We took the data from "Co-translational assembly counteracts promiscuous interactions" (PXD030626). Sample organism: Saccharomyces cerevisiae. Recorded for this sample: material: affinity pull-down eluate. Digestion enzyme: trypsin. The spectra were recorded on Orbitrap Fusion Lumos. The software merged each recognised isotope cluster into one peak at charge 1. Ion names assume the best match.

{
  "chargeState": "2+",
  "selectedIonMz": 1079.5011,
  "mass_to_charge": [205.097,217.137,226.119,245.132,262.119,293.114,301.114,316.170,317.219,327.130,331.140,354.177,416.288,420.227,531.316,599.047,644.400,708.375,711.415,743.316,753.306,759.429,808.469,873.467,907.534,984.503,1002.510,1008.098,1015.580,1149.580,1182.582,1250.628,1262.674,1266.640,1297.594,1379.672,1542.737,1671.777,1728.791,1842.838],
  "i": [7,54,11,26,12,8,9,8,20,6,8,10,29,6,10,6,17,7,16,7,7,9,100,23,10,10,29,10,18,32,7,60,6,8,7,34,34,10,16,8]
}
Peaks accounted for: 217.14 -> a2, 245.13 -> b2, 293.11 -> int(EY), 301.11 -> int(NGE), 316.17 -> b3, 317.22 -> y3, 416.29 -> y4, 531.32 -> y5, 644.40 -> y6, 759.43 -> y7, 873.47 -> y8, 984.50 -> y9-H2O, 1002.51 -> y9, 1149.58 -> y10, 1250.63 -> y11, 1379.67 -> y12, 1542.74 -> y13, 1671.78 -> y14, 1728.79 -> y15, 1842.84 -> y16
Sequence: MIANGEYETFENDLDVGIK [secure]
Modified residues: none
Molecular formula: C94H144N22O34S
Calculated monoisotopic mass: 2156.9936 Da
Bond coverage: 15 of 18
Protein match: Putative endoplasmic reticulum mannosidase MNL2 (MNL2, Q12205)
Organism: Saccharomyces cerevisiae
Residues the ladder does not order: M1-I2, G17-K19